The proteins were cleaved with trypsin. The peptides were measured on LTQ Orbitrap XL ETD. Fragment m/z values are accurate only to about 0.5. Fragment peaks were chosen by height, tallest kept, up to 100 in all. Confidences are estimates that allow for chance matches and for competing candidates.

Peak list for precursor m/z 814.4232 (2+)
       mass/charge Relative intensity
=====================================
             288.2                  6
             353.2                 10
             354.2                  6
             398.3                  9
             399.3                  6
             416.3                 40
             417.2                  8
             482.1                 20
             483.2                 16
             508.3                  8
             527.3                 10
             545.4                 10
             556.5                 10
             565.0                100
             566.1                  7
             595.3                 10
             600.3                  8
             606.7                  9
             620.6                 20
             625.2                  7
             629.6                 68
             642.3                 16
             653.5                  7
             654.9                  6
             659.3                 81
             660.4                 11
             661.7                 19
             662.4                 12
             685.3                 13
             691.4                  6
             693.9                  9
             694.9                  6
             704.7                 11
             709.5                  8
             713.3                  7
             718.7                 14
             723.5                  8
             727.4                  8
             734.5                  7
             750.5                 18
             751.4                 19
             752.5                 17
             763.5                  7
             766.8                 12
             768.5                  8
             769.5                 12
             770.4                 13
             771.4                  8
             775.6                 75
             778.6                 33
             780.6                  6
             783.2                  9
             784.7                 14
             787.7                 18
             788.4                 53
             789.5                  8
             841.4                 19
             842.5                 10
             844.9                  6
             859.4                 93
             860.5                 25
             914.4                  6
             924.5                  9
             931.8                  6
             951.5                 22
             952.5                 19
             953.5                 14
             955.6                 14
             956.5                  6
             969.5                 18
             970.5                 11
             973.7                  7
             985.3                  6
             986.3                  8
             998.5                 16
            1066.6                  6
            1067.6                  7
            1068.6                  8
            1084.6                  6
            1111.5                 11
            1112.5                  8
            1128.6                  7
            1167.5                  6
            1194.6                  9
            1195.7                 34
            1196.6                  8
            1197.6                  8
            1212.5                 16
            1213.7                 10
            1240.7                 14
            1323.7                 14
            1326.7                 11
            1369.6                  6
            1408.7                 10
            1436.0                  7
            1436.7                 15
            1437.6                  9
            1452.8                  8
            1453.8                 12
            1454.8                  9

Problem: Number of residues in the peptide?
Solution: It contains 13 residues.

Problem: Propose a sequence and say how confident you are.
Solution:
1. QLEELRAENEQLR (99%)

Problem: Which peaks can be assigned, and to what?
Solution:
565.0 y9++
859.4 y7
659.3 y5
629.6 y10++
788.4 y6
416.3 y3
860.5 y7 13C
951.5 b8-H2O
751.4 b6-H2O
841.4 y7-H2O
969.5 b8
750.5 y12++
1212.5 b10
998.5 y8-NH3
642.3 y5-NH3
1436.7 b12-NH3
1323.7 b11-NH3
1240.7 y10-NH3
770.4 y6-H2O
1453.8 b12
769.5 b6
970.5 b8 13C
660.4 y5 13C
842.5 y7-H2O 13C
545.4 y4
595.3 b5-H2O
1213.7 b10 13C
527.3 y4-H2O
353.2 b3-H2O
1437.6 b12-NH3 13C
1194.6 b10-H2O
398.3 y3-H2O
693.9 y11++
1454.8 b12 13C
508.3 y8++
789.5 y6 13C
417.2 y3 13C
727.4 b12++
1128.6 y9
1369.6 y11-NH3
1066.6 b9-NH3
288.2 y2

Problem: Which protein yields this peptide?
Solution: Flagellar attachment zone protein 1 conserved domain-containing protein (C4B63_49g71, A0A2V2V4Z1), residues 579 to 591; number of other genes with the same peptide: 2.